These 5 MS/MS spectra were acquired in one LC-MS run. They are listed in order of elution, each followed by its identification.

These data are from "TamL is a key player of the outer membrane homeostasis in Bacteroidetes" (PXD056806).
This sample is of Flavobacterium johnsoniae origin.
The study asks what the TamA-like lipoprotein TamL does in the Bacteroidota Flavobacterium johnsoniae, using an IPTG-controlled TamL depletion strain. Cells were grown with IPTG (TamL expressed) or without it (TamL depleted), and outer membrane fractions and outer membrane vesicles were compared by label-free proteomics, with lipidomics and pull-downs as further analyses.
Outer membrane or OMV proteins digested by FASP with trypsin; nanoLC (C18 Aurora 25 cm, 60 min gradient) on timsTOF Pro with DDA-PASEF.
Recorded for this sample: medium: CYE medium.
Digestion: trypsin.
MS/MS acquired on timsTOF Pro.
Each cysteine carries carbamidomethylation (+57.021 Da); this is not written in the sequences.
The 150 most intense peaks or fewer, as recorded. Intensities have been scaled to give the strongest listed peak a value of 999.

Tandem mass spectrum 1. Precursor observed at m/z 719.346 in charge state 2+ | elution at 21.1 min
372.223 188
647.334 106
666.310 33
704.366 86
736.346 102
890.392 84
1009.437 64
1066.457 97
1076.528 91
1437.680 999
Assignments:
372.223  y(3) +PQK
1076.528  y(10)
1009.437  b(9)
1066.457  b(10) +G
890.392  b(8)-H2O
1437.680  prec
Assignment: DVFDSTKDTGPQK
Confidence: 0.90

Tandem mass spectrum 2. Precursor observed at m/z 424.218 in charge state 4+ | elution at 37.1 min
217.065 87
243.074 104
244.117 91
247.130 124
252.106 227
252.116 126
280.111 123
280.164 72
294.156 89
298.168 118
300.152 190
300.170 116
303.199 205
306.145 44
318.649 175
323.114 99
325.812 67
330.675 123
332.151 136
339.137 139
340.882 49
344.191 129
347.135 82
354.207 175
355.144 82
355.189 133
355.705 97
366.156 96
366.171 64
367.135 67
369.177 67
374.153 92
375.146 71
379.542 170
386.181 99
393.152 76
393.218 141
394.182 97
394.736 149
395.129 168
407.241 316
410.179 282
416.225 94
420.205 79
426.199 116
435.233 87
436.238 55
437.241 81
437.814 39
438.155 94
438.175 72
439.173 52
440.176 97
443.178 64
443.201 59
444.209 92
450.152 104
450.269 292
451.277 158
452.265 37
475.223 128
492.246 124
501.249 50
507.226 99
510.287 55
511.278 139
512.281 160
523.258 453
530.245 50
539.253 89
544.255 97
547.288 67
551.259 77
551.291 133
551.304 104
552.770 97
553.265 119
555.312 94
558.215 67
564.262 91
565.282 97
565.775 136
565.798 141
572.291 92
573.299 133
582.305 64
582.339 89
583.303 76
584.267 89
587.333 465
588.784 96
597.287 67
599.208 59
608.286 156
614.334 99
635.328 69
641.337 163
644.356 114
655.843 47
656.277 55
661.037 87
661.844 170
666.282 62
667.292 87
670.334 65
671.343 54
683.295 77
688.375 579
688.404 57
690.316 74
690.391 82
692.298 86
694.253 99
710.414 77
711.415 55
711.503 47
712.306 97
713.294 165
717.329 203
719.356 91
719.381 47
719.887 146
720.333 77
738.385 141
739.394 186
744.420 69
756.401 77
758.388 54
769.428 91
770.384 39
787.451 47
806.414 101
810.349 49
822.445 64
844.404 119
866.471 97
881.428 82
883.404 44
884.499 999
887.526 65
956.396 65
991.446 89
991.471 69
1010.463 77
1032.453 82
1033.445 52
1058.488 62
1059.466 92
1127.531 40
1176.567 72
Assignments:
303.199  y(3) +GVK
450.269  y(4) +F
587.333  y(5) +H
688.375  y(6) +T
787.451  y(7) +V
884.499  y(8) +P
511.278  y(9)++ +H
810.349  b(7)
769.428  y(7)-H2O
866.471  y(8)-H2O
656.277  b(6)-NH3
565.282  prec+++
300.152  LAD internal
367.135  DNH internal
386.181  THF internal
435.233  HPVT internal
438.175  ADNH internal
443.201  THFG internal
582.305  PVTHF internal
436.238  HPVT internal isotope
451.277  y(4) isotope
Assignment: VCLADNHPVTHFGVK
Confidence: 0.90

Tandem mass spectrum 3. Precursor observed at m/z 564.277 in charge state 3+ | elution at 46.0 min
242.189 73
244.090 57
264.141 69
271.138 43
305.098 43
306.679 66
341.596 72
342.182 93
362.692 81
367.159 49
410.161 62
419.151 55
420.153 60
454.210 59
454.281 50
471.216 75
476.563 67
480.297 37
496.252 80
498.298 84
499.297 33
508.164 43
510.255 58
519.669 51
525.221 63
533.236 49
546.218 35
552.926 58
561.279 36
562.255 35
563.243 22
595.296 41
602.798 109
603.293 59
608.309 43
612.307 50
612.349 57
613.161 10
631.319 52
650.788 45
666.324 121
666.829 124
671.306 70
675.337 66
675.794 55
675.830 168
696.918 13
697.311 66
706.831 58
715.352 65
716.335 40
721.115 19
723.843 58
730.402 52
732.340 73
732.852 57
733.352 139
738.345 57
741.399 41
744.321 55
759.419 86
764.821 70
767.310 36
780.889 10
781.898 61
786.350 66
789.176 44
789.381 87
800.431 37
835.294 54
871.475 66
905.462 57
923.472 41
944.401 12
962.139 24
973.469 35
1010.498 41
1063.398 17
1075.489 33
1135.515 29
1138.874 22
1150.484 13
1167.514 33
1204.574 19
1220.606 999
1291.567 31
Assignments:
498.298  y(4)
612.349  y(5) +N
306.679  y(5)++
759.419  y(6) +F
1220.606  y(10)
675.337  y(11)++ +E
732.340  y(12)++ +N
342.182  b(3) +NLN
471.216  b(4) +E
716.335  b(12)++
242.189  y(2)-H2O
480.297  y(4)-H2O
741.399  y(6)-H2O
905.462  y(7)-NH3
496.252  y(8)-H2O++
666.324  y(11)-H2O++
666.829  y(11)-NH3++
723.843  y(12)-NH3++
499.297  y(4) isotope
Assignment: NLNEPNSYFNHTLK
Confidence: 0.90

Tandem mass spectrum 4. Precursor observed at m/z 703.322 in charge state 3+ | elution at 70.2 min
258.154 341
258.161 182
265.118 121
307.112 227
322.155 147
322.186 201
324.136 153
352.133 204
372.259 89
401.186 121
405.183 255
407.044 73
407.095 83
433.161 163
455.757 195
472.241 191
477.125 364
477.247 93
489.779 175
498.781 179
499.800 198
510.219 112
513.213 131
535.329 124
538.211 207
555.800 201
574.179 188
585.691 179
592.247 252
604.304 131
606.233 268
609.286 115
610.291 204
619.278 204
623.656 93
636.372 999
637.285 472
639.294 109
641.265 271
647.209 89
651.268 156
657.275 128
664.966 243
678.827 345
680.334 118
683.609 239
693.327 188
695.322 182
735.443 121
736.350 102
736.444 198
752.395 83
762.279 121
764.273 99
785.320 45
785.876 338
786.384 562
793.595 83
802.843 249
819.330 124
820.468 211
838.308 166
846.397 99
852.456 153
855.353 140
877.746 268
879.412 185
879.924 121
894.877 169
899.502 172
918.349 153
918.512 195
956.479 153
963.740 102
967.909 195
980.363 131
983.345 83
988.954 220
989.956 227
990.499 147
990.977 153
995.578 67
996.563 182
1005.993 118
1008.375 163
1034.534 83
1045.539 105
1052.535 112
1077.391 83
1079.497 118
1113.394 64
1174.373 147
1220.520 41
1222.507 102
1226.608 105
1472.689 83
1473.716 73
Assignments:
372.259  y(3) +KPK
535.329  y(4) +Y
636.372  y(5) +T
735.443  y(6) +V
555.800  y(9)++ +DPY
678.827  y(11)++ +MD
736.350  y(12)++ +D
785.876  y(13)++ +V
988.954  y(16)++ +GYW
352.133  b(3) +MGY
538.211  b(4) +W
637.285  b(5) +V
1113.394  b(9)
604.304  y(10)-H2O++
619.278  b(5)-H2O
980.363  b(8)-H2O
324.136  a(3)
510.219  a(4)
609.286  a(5)
752.395  PYVTYK internal
786.384  y(13)++ isotope
Assignment: MGYWVDMDDPYVTYKPK
Confidence: 0.99

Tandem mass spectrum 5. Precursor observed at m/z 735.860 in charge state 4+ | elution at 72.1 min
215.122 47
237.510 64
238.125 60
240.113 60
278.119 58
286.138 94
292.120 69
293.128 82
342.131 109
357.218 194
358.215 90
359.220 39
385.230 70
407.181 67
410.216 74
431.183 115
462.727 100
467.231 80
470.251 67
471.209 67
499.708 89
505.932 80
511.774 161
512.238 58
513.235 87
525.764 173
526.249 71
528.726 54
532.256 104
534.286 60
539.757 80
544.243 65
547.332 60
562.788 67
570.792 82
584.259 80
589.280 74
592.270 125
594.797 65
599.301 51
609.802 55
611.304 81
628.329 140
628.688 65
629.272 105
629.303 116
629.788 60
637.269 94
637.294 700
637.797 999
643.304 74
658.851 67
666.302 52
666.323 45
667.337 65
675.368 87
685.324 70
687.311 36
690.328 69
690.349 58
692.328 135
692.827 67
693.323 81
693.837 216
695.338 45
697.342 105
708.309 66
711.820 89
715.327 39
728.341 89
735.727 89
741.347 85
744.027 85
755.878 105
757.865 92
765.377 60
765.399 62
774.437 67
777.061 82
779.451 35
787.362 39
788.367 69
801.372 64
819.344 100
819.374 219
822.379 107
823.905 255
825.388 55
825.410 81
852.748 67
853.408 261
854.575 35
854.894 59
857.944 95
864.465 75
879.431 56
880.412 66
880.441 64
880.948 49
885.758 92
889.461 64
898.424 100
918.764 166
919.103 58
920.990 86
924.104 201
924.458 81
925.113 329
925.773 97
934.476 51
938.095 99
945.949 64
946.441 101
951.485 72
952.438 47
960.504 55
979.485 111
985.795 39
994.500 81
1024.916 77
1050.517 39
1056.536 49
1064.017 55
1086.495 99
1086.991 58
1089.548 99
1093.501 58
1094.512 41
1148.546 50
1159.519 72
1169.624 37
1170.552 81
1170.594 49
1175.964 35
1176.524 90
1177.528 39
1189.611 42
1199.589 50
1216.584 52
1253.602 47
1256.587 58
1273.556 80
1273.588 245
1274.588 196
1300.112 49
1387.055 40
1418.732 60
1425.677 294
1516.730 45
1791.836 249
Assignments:
589.280  y(4)
690.328  y(5) +T
819.374  y(6) +E
1176.524  y(9) +DEI
1273.588  y(10) +P
637.294  y(10)++
693.837  y(11)++ +L
757.865  y(12)++ +Q
1791.836  y(14) +NY
945.949  y(15)++ +V
1064.017  y(17)++ +HV
852.748  y(21)+++
885.758  y(22)+++ +V
924.104  y(23)+++ +D
286.138  b(3) +GID
1050.517  b(10)
525.764  b(10)++
801.372  y(6)-H2O
1159.519  y(9)-NH3
685.324  y(11)-NH3++
695.338  b(7)-H2O
467.231  b(9)-H2O++
825.410  b(15)-H2O++
342.131  PDE internal
584.259  PDEIE internal
637.797  y(10)++ isotope
1177.528  y(9) isotope
1274.588  y(10) isotope
Assignment: GIDVDNVTHVVNYQLPDEIETYNHR
Confidence: 0.99